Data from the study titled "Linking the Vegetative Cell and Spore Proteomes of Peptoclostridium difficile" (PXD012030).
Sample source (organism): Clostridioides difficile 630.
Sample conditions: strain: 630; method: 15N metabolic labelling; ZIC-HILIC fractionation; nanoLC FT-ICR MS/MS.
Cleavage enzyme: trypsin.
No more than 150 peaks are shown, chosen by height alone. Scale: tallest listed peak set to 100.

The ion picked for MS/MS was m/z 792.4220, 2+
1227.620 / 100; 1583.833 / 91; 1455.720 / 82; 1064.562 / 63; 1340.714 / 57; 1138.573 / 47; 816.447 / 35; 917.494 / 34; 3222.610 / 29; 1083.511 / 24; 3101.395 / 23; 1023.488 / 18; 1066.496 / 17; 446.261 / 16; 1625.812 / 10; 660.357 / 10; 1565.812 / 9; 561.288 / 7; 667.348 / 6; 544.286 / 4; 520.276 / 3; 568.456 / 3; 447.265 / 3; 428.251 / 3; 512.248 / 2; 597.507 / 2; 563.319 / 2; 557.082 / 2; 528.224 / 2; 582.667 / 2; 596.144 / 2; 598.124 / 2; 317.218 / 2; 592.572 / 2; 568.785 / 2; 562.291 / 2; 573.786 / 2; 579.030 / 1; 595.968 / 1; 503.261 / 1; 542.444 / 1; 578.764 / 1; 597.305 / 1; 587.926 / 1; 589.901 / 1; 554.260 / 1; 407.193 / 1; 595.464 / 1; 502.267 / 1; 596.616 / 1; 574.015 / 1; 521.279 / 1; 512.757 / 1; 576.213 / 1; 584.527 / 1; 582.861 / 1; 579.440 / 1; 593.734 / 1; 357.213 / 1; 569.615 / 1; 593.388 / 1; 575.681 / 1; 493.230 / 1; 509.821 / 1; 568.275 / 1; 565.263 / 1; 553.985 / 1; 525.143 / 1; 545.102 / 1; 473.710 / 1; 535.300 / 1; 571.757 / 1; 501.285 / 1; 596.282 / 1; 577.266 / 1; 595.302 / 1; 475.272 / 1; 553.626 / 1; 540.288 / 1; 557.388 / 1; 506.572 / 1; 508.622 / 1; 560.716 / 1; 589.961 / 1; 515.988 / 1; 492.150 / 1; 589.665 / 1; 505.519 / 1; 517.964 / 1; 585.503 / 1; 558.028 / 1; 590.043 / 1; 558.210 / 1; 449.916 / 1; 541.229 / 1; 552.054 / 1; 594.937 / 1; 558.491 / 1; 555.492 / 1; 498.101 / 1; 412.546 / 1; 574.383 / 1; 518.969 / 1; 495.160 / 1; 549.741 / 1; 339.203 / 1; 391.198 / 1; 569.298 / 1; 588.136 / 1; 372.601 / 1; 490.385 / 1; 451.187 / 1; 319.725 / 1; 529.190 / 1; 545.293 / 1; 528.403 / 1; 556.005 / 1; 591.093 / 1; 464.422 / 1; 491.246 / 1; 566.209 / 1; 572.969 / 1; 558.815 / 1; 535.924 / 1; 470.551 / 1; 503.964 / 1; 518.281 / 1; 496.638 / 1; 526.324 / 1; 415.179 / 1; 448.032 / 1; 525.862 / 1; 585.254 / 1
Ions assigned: y3 at 317.218, b3-18 at 339.203, b3 at 357.213, DEGL internal at 415.179, y4-18 at 428.251, y4 at 446.261, y4 isotope at 447.265, b4-18 at 502.267, b4 at 520.276, b4 isotope at 521.279, y5 at 561.288, y5 isotope at 562.291, y6 at 660.357, b5 at 667.348, y8 at 816.447, y9 at 917.494, y10 at 1064.562, b10 at 1138.573, y11 at 1227.620, y12 at 1340.714, precursor at 1583.833
Ranking:
1) KDIYFTGVVDEGLK (0.99)
Chemical formula: C73H114N16O23
Precursor error: +3.3 ppm
Intensity explained: 60%
Bonds covered: 9 of 13
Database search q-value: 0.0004
Taxon: Clostridioides difficile